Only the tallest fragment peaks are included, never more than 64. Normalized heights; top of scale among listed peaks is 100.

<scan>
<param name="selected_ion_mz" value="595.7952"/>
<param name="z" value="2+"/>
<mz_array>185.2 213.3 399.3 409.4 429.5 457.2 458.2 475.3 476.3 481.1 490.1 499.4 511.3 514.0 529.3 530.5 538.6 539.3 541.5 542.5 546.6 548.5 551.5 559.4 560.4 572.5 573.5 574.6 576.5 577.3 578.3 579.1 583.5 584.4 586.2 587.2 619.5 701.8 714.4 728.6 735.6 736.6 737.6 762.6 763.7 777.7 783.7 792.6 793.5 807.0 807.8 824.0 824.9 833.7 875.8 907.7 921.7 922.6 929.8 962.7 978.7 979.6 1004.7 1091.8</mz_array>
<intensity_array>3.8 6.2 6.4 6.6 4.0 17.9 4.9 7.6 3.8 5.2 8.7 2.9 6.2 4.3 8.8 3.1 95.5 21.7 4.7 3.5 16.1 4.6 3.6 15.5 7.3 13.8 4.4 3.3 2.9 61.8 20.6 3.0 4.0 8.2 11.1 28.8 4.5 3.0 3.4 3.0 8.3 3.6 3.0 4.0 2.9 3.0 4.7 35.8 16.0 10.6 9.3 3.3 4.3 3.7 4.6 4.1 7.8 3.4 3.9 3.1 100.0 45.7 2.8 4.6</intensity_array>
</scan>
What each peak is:
m/z 409.4: y3
m/z 572.5: y4
m/z 735.6: y5
m/z 792.6: y6
m/z 921.7: y7
m/z 978.7: y8
m/z 490.1: y8 2+
m/z 546.6: y9 2+
m/z 213.3: b2
m/z 399.3: b4
m/z 619.5: b6
m/z 929.8: b8
m/z 185.2: a2
m/z 587.2: parent-H2O 2+
m/z 573.5: y4 13C
m/z 736.6: y5 13C
m/z 793.5: y6 13C
m/z 922.6: y7 13C
m/z 979.6: y8 13C
Hits: {"VLGEGYYFSR": "99%"}
Modifications: none | Bonds covered: 8 of 9 | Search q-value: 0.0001

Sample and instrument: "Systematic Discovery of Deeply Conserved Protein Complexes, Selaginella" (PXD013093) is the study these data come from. Organism: Selaginella moellendorffii. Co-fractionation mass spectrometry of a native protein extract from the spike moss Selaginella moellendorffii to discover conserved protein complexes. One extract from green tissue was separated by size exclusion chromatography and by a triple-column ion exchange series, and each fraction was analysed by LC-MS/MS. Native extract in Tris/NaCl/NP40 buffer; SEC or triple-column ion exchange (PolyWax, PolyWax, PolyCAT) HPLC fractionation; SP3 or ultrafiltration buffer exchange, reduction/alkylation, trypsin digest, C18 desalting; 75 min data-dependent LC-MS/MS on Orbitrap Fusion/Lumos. Recorded for this sample: run type: fraction series; material: green tissue; extract: native protein extract, size exclusion chromatography; fraction: SEC fraction 20. The proteins underwent trypsin digestion. Note that the instrument was Orbitrap Fusion Lumos. Fragment masses are of low resolution, good to about 0.5 m/z.